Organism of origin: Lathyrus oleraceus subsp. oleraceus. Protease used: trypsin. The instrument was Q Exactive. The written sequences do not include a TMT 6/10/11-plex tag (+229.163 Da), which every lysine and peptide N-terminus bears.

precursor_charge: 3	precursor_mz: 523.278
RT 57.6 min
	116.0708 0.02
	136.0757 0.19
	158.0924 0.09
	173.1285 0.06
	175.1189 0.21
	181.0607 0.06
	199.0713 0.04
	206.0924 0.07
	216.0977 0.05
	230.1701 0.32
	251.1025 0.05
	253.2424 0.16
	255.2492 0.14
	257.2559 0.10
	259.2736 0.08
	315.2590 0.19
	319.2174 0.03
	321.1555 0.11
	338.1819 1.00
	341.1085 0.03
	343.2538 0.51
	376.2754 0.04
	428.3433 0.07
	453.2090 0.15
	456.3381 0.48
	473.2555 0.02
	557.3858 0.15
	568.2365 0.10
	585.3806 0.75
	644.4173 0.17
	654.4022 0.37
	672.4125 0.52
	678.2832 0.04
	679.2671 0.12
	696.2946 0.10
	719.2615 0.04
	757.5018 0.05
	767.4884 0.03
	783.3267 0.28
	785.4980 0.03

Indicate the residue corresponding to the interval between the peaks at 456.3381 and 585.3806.
The distance between the peaks is 129.0425, which fits the residue mass of glutamate (E), 129.0426.

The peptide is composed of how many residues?
The peptide has 11 residues.

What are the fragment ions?
imm. Y: 136.08
y1-NH3: 158.09
y1: 175.12
SQ internal: 216.10
whole tag: 230.17
a1: 315.26
y2-NH3: 321.16
y2: 338.18
b1: 343.25
a2: 428.34
y3: 453.21
b2: 456.34
a3: 557.39
y4: 568.24
b3: 585.38
a4: 644.42
b4-H2O: 654.40
b4: 672.41
y5-H2O: 678.28
y5-NH3: 679.27
y5: 696.29
a5: 757.50
b5-H2O: 767.49
y6: 783.33
b5: 785.50

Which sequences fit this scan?
LLESLSQDDYR (prob. 0.99)

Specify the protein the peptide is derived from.
NADP-dependent oxidoreductase domain-containing protein (KIW84_035721, A0A9D5B148, Pisum sativum), residues 299 to 309 (shared; other genes: 1).

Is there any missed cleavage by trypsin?
Count: 0.